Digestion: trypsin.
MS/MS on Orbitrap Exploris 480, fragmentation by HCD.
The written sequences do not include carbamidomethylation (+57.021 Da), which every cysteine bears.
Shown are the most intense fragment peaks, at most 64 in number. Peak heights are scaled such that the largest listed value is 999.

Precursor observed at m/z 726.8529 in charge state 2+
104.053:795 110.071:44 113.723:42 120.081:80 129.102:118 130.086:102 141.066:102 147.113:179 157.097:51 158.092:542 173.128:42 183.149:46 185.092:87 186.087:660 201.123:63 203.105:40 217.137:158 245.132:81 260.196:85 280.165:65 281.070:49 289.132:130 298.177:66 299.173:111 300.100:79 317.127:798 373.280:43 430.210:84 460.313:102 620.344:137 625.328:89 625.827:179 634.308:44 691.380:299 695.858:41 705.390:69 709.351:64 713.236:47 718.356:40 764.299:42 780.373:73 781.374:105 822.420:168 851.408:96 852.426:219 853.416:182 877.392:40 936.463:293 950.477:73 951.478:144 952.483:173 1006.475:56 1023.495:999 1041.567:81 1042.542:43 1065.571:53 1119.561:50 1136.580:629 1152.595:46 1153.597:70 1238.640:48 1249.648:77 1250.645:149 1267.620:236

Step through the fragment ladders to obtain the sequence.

The precursor m/z of 726.8529 at charge 2+ translates to a neutral mass of 1451.691 Da.

y ladder from the C-terminus, baseline water + proton = 19.018:
y1 147.113: +128.095 = K
y2 260.196: +113.083 = L/I
y3 373.280: +113.084 = L/I
y4 460.313: +87.033 = S
y5 620.344: +160.031 = C(+57.02)
y6 691.380: +71.036 = A
y7 822.420: +131.040 = M
y8 936.463: +114.043 = N
y9 1023.495: +87.032 = S
y10 1136.580: +113.085 = L/I
y11 1267.620: +131.040 = M
Whole peptide (MH+) minus the last y ion: 185.08 = a gap consistent with A + N, or G + Q

Beginning at a proton (1.007), read the b ions from the N-terminus:
b2 186.087: +185.080 = a gap consistent with A + N, or G + Q
b3 317.127: +131.040 = M
b4 430.210: +113.083 = L/I

Result: {185.080}MLSNMACSLLK, incomplete where a mass is shown. Mass does not tell L from I, so L stands for either.

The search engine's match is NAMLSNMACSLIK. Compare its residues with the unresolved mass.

- NA: calculated 185.080, observed 185.080
Whole peptide: calculated 1451.693 Da, measured 1451.691.

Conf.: 99%
Fragment matches:
147.113,y1+
260.196,y2+
373.280,y3+
460.313,y4+
620.344,y5+
691.380,y6+
822.420,y7+
936.463,y8+
1023.495,y9+
1136.580,y10+
1267.620,y11+
634.308,y11++
186.087,b2+
317.127,b3+
430.210,b4+
129.102,y1-H2O+
130.086,y1-NH3+
1006.475,y9-NH3+
1119.561,y10-NH3+
300.100,b3-NH3+
158.092,a2+
289.132,a3+
173.128,internal LS-CO
201.123,internal LS
217.137,internal ML-CO
245.132,internal ML
104.053,imm. M